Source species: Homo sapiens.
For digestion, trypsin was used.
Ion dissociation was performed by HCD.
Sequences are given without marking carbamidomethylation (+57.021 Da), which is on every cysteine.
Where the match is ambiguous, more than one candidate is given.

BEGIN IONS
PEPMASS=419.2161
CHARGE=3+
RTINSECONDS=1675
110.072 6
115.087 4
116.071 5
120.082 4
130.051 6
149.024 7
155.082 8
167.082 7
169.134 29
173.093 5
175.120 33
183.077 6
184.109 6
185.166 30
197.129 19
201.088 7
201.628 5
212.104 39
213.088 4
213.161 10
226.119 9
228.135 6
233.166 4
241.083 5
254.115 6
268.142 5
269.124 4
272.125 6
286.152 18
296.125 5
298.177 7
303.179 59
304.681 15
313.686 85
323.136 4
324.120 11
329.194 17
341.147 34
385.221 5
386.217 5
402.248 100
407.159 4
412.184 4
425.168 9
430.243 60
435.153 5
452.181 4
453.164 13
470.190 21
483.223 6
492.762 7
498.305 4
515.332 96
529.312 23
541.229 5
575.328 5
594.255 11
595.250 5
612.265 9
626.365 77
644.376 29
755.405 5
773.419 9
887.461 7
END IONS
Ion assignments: y(1) +R at 175.12, y(2) +Q at 303.18, y(3) +V at 402.25, y(3)++ at 201.63, y(4) +L at 515.33, y(5) +E at 644.38, y(6) +E at 773.42, y(7) +N at 887.46, y(8)++ +P at 492.76, b(2) +EA at 201.09, b(3) +A at 272.13, b(5) +PN at 483.22, b(6) +E at 612.27, y(2)-NH3 at 286.15, y(3)-NH3 at 385.22, y(4)-NH3 at 498.31, y(5)-H2O at 626.37, y(5)-H2O++ at 313.69, y(6)-H2O at 755.41, b(2)-H2O at 183.08, b(3)-H2O at 254.12, b(6)-H2O at 594.26, a(2) at 173.09, internal PN-CO at 184.11, internal LV-CO at 185.17, internal PN at 212.10, internal LV at 213.16, internal VQ at 228.14, internal PNE-H2O at 323.14, internal PNE at 341.15, internal APNE at 412.18, internal PNEE at 470.19
First choice: EAAPNEELVQR
Match confidence: 0.99
Alternatives: -
Share of listed intensity explained: 70%; Protein: tRNA-splicing endonuclease subunit Sen2 (TSEN2, Q8NCE0); Residues: 271-281; Protein's organism: Homo sapiens; Observed mass: 1254.626 Da